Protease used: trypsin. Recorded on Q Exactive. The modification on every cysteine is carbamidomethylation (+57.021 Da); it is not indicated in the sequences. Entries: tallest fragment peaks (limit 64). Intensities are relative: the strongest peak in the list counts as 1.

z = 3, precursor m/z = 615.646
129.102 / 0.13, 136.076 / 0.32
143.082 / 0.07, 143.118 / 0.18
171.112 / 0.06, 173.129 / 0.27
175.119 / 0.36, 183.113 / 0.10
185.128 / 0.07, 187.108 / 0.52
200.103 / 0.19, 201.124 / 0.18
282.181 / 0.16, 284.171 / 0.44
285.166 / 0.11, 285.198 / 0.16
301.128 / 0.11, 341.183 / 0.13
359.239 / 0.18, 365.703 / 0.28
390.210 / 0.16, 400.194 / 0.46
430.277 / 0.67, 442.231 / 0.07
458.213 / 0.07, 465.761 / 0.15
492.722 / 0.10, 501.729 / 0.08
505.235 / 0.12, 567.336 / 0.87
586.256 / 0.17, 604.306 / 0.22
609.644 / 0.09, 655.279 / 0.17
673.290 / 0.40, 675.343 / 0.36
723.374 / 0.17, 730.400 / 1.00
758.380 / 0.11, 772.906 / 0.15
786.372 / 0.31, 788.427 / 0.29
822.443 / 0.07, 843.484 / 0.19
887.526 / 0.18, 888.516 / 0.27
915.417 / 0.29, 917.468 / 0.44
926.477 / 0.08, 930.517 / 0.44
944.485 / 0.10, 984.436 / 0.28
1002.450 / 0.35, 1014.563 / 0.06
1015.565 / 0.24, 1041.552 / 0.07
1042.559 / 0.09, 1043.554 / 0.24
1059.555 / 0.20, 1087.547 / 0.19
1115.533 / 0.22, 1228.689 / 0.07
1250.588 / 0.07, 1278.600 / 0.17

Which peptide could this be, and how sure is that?
RQN[+0.9840]GESLESIYHAAIR
Chance of being right: 0.99

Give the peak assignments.
136.076 = immonium Y, 143.082 = internal-AA, 173.129 = internal-SL-CO, 175.119 = y1, 183.113 = internal-SL-H2O, 185.128 = internal-AI, 201.124 = internal-SL, 284.171 = y5++, 285.166 = b2, 301.128 = internal-YH, 359.239 = y3, 365.703 = y6++, 400.194 = b3, 430.277 = y4, 458.213 = b8++, 465.761 = y8++, 492.722 = b9-H2O++, 501.729 = b9++, 567.336 = y5, 586.256 = b5, 609.644 = prec-H2O+++, 655.279 = b6-H2O, 673.290 = b6, 723.374 = y13++, 730.400 = y6, 758.380 = a7, 786.372 = b7, 843.484 = y7, 915.417 = b8, 930.517 = y8, 984.436 = b9-H2O, 1002.450 = b9, 1041.552 = y9-H2O, 1059.555 = y9, 1115.533 = b10, 1278.600 = b11

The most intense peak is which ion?
It is y6 at m/z 730.400: the last 6 residues (YHAAIR), charge 1+.